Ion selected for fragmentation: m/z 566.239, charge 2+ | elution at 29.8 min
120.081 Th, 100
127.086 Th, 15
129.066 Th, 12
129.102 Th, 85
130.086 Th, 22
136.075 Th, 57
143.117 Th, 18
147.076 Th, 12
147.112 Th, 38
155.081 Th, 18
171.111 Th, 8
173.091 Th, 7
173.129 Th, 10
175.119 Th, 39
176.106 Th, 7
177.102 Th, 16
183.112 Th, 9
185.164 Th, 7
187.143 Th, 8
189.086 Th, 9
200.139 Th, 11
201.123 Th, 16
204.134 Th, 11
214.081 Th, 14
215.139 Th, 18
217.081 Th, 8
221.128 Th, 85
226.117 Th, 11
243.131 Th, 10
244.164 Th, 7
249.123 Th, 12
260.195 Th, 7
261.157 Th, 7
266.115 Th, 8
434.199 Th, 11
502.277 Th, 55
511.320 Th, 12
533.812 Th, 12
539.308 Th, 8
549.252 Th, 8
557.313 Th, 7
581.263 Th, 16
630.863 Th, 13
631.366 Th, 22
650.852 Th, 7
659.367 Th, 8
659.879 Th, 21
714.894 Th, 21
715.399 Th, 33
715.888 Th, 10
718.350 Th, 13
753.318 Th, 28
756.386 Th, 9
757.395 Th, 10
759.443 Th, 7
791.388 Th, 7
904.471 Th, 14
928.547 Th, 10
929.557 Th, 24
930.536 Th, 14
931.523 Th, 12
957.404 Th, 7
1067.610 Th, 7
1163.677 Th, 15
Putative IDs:
  SSGFGDFGSDR	confident, 99%
Chemical formula: C47H66N14O19
Monoisotopic mass: 1130.4629 Da
Bonds covered: 5 of 10
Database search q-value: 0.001
Peaks accounted for:
120.08 F immonium
175.12 y1
753.32 y7
581.26 y5
214.08 b3-H2O
147.08 a2
434.20 y4
957.40 y9

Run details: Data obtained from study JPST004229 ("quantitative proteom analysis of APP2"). Organism of origin: Arabidopsis thaliana. The digesting enzyme was trypsin. Instrument: Orbitrap Exploris 480, HCD.